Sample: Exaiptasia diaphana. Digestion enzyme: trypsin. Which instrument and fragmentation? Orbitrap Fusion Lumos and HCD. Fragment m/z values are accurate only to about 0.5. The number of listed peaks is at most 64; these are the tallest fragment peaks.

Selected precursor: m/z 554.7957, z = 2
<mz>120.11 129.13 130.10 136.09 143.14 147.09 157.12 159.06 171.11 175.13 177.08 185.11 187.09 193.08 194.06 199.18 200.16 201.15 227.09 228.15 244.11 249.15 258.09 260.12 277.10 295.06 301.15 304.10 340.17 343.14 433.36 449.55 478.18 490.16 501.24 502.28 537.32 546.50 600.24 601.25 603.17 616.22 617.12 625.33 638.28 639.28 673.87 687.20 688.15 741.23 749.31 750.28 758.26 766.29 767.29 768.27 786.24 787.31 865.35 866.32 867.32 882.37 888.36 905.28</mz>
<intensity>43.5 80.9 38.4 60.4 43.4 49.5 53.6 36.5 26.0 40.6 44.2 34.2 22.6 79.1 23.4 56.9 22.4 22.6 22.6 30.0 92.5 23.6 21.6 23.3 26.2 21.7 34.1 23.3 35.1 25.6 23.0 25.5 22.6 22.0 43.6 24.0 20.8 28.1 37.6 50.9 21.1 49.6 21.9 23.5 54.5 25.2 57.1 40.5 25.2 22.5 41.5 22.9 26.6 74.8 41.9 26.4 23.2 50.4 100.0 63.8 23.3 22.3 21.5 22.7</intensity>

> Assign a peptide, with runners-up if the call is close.
SGVVQC(cam)AFIK (99%)

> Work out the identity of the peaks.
{"imm(F)": 120.11, "y1-H2O+": 129.13, "y1+": 147.09, "b3+": 244.11, "y2+": 260.12, "b4+": 343.14, "y7++": 433.36, "y4+": 478.18, "y5+": 638.28, "y5+ isotope": 639.28, "y6+": 766.29, "y6+ isotope": 767.29, "y7+": 865.35, "y7+ isotope": 866.32}

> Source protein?
Malate dehydrogenase (A0A913X2K8), residues 275 to 284.